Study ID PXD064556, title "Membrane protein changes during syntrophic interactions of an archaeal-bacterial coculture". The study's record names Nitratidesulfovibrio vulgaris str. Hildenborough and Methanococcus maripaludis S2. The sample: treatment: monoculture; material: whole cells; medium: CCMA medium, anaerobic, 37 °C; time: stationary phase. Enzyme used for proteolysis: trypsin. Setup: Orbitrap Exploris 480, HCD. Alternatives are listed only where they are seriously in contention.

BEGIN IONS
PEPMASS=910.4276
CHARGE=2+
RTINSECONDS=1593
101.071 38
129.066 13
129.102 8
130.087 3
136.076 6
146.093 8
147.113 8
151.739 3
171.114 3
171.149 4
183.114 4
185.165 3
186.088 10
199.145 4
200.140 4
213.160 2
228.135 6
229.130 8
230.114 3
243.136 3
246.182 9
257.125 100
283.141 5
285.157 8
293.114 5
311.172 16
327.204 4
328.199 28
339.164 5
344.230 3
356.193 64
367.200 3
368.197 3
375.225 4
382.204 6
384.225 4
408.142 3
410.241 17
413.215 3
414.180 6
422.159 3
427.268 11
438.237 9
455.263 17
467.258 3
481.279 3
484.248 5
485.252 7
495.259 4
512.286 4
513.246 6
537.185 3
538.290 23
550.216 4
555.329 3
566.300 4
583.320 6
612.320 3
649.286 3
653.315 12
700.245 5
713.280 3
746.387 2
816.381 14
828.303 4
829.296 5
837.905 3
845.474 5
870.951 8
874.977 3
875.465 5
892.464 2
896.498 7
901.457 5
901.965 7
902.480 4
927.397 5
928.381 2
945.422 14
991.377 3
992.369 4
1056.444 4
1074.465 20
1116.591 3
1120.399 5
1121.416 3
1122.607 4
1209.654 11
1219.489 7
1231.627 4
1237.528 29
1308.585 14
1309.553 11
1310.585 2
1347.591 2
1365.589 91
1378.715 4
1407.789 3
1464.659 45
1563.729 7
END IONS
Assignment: AGQVVGAYEEYDYEVK
P(correct): 99%
PTMs: none | Intensity explained: 71% | Cleavages seen: 14 of 15 | Protein match: Anaerobic Ribonucleoside-triphosphate reductase (nrdD, Q6M0P2) | Protein positions: 363-378 | Organism: Methanococcus maripaludis | Residues whose order the peaks leave open: A1-G2
Peak labels:
* 101.071 = a_2
* 129.066 = b_2
* 129.102 = y_1-H2O
* 130.087 = y_1-NH3
* 136.076 = immonium Y
* 147.113 = y_1
* 171.149 = int(VV-CO)
* 186.088 = int(GQ)
* 199.145 = int(VV)
* 200.140 = int(QV-CO)
* 228.135 = int(QV)
* 229.130 = a_3
* 246.182 = y_2
* 257.125 = b_3
* 285.157 = int(GQV)
* 293.114 = int(YE)
* 327.204 = int(QVV)
* 328.199 = a_4
* 339.164 = b_4-NH3
* 356.193 = b_4
* 375.225 = y_3
* 384.225 = int(GQVV)
* 408.142 = int(EYD)
* 422.159 = int(YEE)
* 427.268 = a_5
* 438.237 = b_5-NH3
* 455.263 = b_5
* 495.259 = b_6-NH3
* 512.286 = b_6
* 537.185 = int(EEYD)
* 538.290 = y_4
* 555.329 = a_7
* 566.300 = b_7-NH3
* 583.320 = b_7
* 653.315 = y_5
* 746.387 = b_8
* 816.381 = y_6
* 945.422 = y_7
* 1056.444 = y_8-H2O
* 1074.465 = y_8
* 1237.528 = y_9
* 1347.591 = y_11-H2O
* 1365.589 = y_11
* 1464.659 = y_12
* 1563.729 = y_13
Further peaks fit a co-eluting peptide: MPNAVVSGGYLTLENKK [z=2] - b_4 414.180, b_5 513.246, b_6 612.320, y_11 1209.654, y_13 1407.789